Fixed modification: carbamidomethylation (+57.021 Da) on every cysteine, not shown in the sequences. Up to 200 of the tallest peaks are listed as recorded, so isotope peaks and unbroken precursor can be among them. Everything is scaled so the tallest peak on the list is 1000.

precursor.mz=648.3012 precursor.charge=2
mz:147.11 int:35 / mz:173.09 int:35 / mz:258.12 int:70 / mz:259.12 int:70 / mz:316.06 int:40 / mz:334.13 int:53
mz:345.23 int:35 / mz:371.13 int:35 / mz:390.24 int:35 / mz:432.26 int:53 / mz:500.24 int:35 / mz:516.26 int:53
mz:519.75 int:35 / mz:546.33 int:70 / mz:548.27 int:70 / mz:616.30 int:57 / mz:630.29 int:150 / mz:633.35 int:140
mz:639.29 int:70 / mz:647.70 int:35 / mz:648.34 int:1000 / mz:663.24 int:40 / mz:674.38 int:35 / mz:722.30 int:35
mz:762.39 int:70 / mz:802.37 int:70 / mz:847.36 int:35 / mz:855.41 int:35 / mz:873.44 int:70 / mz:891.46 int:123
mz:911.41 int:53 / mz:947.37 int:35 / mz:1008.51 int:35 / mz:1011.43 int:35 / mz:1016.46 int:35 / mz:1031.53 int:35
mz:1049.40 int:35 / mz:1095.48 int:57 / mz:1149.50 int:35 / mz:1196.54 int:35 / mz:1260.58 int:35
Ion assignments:
147.11 → y_1
546.33 → y_5
633.35 → y_6
762.39 → y_7
891.46 → y_8
519.75 → y_9++
1095.48 → y_10
663.24 → b_6
1149.50 → b_11
873.44 → y_8-H2O
173.09 → a_2
639.29 → precursor-H2O++
Match: AEGM[+15.9949]EESNTLAK
How sure: very strong, 99%
PTMs: oxidation on M4
Mass error: +12.9 ppm
Explained intensity: 25%
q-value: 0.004
Order not fixed by the main ion series: A1-E2, N8-A11

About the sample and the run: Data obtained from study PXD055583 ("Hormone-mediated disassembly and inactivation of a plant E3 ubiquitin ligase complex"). The sample was obtained from Arabidopsis thaliana. Digestion of the proteins employed trypsin. Tandem mass spectra were obtained on TripleTOF 5600.